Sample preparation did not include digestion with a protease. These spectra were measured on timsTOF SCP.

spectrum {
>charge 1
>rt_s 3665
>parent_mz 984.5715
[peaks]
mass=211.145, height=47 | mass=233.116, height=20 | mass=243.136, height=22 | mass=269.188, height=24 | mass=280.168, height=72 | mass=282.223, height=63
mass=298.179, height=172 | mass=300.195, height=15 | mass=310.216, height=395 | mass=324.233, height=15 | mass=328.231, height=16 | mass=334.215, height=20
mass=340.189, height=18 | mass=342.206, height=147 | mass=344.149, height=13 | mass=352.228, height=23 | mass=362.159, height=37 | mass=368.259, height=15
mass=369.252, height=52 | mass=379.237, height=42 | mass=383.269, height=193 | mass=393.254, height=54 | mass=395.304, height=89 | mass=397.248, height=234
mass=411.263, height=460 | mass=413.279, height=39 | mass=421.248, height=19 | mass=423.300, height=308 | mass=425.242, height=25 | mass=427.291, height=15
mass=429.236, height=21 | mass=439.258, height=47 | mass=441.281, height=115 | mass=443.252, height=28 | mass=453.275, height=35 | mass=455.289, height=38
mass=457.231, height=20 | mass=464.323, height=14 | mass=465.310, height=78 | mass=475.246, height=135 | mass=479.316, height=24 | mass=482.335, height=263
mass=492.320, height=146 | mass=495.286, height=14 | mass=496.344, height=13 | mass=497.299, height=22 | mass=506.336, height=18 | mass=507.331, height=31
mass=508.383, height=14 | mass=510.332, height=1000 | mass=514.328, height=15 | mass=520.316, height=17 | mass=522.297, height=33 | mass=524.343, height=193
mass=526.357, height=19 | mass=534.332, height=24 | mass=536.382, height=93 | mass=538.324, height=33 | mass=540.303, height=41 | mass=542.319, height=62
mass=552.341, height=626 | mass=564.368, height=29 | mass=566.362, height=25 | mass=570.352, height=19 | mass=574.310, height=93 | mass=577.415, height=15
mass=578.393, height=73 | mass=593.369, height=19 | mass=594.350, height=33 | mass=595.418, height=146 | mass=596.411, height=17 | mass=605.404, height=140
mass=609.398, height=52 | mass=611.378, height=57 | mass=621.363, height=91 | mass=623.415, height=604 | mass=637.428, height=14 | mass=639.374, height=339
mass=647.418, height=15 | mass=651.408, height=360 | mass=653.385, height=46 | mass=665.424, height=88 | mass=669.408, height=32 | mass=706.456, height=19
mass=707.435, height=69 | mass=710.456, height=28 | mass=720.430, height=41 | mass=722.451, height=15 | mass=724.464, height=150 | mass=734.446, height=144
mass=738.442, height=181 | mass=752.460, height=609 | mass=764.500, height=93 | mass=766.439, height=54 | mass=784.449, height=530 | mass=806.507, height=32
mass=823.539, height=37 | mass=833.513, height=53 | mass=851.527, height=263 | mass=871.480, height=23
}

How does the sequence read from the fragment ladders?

Neutral precursor mass: 983.564 Da, from m/z 984.5715 at charge 1+.

y series, C-terminal residue first, counted from water plus a proton (19.018):
y2 233.116: +214.098 = a gap that fits D + V (order open)
y3 362.159: +129.043 = E
y4 475.246: +113.087 = L/I
y5 574.310: +99.064 = V
y7 784.449: +210.139 = a gap that fits L/I + P (order open)
y8 871.480: +87.031 = S
MH+ minus the last y ion: 113.09 = L/I

b series from the N-terminal end, starting value H+ (1.007):
b? 298.179: +297.172 = an unresolved gap
b? 411.263: +113.084 = L/I
b? 510.332: +99.069 = V
b? 623.415: +113.083 = L/I
b? 752.460: +129.045 = E
b? 851.527: +99.067 = V
From the last b ion to the whole peptide (MH+ - H2O): 115.03 = D

Joining the ladders at b 298.179 and y 784.449: 97.05 = P

Answer: the peptide is LSPLVLEVD, with calculated mass 983.554 Da. The masses do not tell L from I, so that choice is not read from the ladders.

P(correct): 99%
Peak assignments: 211.145: internal PL, 233.116: y2, 243.136: internal LE, 298.179: b3, 310.216: internal PLV, 342.206: internal VLE, 344.149: y3-H2O, 362.159: y3, 383.269: a4, 393.254: b4-H2O, 397.248: internal SPLV, 411.263: b4, 423.300: internal PLVL, 455.289: internal LVLE, 457.231: y4-H2O, 475.246: y4, 482.335: a5, 492.320: b5-H2O, 510.332: b5, 552.341: internal PLVLE, 574.310: y5, 595.418: a6, 596.411: a6 iso1, 605.404: b6-H2O, 623.415: b6, 651.408: internal PLVLEV, 724.464: a7, 734.446: b7-H2O, 752.460: b7, 766.439: y7-H2O, 784.449: y7, 823.539: a8, 833.513: b8-H2O, 851.527: b8, 871.480: y8